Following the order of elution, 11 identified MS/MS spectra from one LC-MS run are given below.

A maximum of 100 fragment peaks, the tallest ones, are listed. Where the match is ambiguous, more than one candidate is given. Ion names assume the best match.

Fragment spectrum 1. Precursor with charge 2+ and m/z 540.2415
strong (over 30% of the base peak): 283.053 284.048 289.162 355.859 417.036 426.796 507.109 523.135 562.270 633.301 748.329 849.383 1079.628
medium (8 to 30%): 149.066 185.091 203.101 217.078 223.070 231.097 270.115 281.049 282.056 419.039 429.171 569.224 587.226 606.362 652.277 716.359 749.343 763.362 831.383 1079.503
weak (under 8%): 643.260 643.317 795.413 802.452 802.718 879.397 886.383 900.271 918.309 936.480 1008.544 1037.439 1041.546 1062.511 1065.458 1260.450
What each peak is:
289.162	y2 +NR
562.270	y4 +SW
633.301	y5 +A
748.329	y6 +D
849.383	y7 +T
231.097	b2 +ET
831.383	y7-H2O
587.226	b6-H2O
203.101	a2
Call: ETTDASWNR (confident, 99%)

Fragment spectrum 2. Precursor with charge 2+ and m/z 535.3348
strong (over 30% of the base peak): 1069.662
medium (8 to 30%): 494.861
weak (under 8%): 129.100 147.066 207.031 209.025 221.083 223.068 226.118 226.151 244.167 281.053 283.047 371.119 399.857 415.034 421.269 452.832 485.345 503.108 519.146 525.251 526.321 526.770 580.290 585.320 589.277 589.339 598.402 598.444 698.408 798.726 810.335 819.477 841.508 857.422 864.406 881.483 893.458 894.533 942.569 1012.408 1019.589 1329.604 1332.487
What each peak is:
244.167	y2 +PK
485.345	y4 +LK
585.320	b5
698.408	b6 +L
526.321	prec-H2O++
1069.662	prec
Call: LDDKLLKPK (fairly confident, 90%)

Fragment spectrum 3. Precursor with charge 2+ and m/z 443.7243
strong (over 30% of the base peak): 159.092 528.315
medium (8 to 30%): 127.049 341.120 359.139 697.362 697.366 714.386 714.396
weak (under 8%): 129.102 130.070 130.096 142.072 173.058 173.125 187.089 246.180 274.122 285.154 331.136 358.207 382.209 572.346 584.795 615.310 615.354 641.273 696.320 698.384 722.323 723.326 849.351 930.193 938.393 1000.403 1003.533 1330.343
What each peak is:
246.180	y2 +VK
528.315	y5 +PNA
714.396	y6 +W
173.058	b2 +GD
359.139	b3 +W
641.273	b6 +PNA
129.102	y1-H2O
697.366	y6-NH3
341.120	b3-H2O
722.323	b7-H2O
723.326	b7-NH3
331.136	a3
382.209	PNAV internal
159.092	immonium W
Call: GDWPNAVK (fairly confident, 90%)

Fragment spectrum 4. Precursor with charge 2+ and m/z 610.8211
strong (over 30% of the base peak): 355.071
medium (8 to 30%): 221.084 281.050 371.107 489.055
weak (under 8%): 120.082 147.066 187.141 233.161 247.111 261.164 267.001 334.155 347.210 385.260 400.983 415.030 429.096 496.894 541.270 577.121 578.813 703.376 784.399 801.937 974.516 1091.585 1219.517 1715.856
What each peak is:
347.210	y3 +TAR
703.376	y6 +EQV
974.516	y9 +SAI
247.111	b2 +VM[+15.9949]
Call: VM[+15.9949]SAIEQVTAR (fairly confident, 90%)

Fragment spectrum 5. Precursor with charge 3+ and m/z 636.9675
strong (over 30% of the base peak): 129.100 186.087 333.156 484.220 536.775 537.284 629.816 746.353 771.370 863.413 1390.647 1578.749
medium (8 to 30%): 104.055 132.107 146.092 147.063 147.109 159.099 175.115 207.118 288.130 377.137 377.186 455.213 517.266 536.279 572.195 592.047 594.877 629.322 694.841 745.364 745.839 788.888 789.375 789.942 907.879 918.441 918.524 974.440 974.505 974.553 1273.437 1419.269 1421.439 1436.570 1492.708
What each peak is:
974.505	y8
536.279	y9++ +P
629.322	y11++ +AD
694.841	y12++ +M
745.364	y13++ +T
788.888	y14++ +S
186.087	b2 +AN
333.156	b3 +F
104.055	immonium M
Call: ANFSTMADPEAREVTNR (fairly confident, 90%)

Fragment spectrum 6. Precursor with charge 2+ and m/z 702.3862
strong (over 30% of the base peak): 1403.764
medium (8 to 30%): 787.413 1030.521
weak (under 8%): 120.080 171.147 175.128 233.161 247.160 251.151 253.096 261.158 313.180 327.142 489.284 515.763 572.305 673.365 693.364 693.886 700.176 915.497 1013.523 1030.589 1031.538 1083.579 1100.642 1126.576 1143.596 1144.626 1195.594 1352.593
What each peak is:
673.365	y6
915.497	y8 +KN
1030.521	y9 +D
515.763	y9++
1143.596	y10 +I
572.305	y10++
261.158	b2 +FL
1126.576	y10-NH3
1083.579	b10-NH3
233.161	a2
120.080	immonium F
Call: FLIDKNGNVVER (fairly confident, 90%)

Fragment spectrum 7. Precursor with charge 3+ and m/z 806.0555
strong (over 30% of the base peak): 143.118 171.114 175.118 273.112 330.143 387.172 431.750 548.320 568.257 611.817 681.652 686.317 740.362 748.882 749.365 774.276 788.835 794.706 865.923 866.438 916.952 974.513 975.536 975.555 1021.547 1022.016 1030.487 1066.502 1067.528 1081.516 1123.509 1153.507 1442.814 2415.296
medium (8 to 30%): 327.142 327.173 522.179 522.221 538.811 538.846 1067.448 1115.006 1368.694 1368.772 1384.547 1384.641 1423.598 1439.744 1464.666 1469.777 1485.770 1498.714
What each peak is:
175.118	y1 +R
548.320	y4 +PYI
431.750	y7++ +GEK
865.923	y15++
1030.487	y18++ +NNT
1123.509	y20++ +GE
171.114	b2 +GI
686.317	b7
1115.006	y20-NH3++
1423.598	b14-NH3
143.118	a2
330.143	NNT internal
Call: GIGENNTGAFYTTNNGEKPYIR (fairly confident, 90%)

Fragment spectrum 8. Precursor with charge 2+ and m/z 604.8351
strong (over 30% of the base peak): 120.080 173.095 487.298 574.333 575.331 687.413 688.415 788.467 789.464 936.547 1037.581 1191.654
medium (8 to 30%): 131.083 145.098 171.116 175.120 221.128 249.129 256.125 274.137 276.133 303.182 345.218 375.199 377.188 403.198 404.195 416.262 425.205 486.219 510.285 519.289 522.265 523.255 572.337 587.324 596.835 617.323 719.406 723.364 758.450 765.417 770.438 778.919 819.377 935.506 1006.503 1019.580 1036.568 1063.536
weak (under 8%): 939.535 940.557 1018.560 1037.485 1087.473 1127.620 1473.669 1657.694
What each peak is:
175.120	y1 +R
303.182	y2 +Q
416.262	y3 +L
487.298	y4 +A
574.333	y5 +S
687.413	y6 +I
788.467	y7 +T
1036.568	y9 +TF
173.095	b2 +TA
274.137	b3 +T
522.265	b5 +FT
770.438	y7-H2O
1018.560	y9-H2O
510.285	y9-NH3++
256.125	b3-H2O
403.198	b4-H2O
617.323	b6-H2O
145.098	a2
120.080	immonium F
Call: TATFTISALQR (confident, 99%)

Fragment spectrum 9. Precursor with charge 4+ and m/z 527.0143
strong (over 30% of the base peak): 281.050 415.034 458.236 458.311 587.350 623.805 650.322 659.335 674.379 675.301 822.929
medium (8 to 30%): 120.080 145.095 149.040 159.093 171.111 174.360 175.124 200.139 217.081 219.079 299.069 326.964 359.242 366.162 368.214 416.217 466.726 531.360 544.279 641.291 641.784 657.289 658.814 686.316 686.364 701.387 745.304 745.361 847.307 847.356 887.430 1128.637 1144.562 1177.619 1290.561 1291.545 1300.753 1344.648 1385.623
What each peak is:
466.726	y7++
623.805	y10++ +TNV
416.217	y10+++
659.335	y11++ +A
822.929	y14++ +DVI
887.430	y15++ +E
219.079	b2 +MS
675.301	b6
650.322	y11-H2O++
657.289	b6-H2O
Call: MSIEDVIATNVEDC[+57.0215]KKPR (fairly confident, 90%)

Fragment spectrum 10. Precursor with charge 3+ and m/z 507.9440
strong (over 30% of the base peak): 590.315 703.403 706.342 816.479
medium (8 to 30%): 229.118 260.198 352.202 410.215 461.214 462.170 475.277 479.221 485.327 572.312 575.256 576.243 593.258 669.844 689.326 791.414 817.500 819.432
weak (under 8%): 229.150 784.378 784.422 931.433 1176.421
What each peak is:
590.315	y6
703.403	y7 +I
352.202	y7++
816.479	y8 +L
593.258	b5
706.342	b6 +L
819.432	b7 +L
572.312	y6-H2O
575.256	b5-H2O
689.326	b6-NH3
229.118	ID internal
Call: INDYSLLIDGISAK (fairly confident, 90%)

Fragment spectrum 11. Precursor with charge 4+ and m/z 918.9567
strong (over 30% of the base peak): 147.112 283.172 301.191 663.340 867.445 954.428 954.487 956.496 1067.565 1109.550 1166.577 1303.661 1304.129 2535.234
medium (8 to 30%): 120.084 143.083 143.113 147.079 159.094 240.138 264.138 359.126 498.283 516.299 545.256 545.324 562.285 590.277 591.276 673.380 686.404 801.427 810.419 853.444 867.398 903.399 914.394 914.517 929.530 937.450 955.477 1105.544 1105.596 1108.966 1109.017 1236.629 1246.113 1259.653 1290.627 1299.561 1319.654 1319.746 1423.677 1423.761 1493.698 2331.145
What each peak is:
147.112	y1 +K
301.191	y3 +PG
663.340	y6 +FTN
810.419	y7 +F
867.445	y8 +G
954.487	y9 +S
1067.565	y10 +L
590.277	b5
1319.654	b11
2331.145	b22
2535.234	b24 +FG
1303.661	b25++ +A
937.450	y9-NH3
1423.677	b28-NH3++
120.084	immonium F
Call: LAEEFPKLDFETISIAGHSMGGFGALSGFFTNPGK (fairly confident, 90%)

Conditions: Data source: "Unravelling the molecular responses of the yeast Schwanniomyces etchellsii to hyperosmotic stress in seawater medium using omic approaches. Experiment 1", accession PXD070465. Conditions of this sample: organism: Schwanniomyces etchellsii; strain: CECT 11406; material: yeast cells. Digest: trypsin. Instrument used: TripleTOF 6600+.